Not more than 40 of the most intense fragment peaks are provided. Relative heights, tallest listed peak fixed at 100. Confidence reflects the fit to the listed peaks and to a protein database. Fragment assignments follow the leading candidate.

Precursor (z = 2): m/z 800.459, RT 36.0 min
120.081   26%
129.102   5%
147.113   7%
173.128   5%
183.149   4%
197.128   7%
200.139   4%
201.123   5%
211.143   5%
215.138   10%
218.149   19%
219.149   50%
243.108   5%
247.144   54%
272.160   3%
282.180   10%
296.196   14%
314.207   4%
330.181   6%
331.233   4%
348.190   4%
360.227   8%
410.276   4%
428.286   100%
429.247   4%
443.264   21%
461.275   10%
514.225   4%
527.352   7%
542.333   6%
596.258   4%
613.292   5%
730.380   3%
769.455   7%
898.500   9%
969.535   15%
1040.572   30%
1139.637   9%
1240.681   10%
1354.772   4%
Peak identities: 147.113: y1 | 218.149: y2 | 331.233: y3 | 428.286: y4 | 527.352: y5 | 769.455: y7 | 898.500: y8 | 969.535: y9 | 1040.572: y10 | 1139.637: y11 | 1240.681: y12 | 247.144: b2 | 360.227: b3 | 461.275: b4 | 129.102: y1-H2O | 200.139: y2-H2O | 201.123: y2-NH3 | 314.207: y3-NH3 | 410.276: y4-H2O | 443.264: b4-H2O | 542.333: b5-H2O | 219.149: a2 | 183.149: int PL-CO | 197.128: int VP | 211.143: int PL | 215.138: int LT | 243.108: int NQ | 272.160: int TVA | 282.180: int PLA | 120.081: Imm-F
Ranking:
- FVLTVAAENQVPLAK (confidence 99%)
Modified residues: none; Monoisotopic mass: 1598.9032 Da; Explained intensity: 90%; Backbone bonds with an ion: 12 of 14; Source protein: Cadherin-2 (CDH2, P19022); Residues: 458-472; Precursor neutral mass: 1598.903 Da; Order taken from the database: F1-V2, N9-Q10

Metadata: The material is from Homo sapiens. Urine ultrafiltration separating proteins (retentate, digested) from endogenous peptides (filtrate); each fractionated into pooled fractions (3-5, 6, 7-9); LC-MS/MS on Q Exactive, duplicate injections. Fragmented by HCD.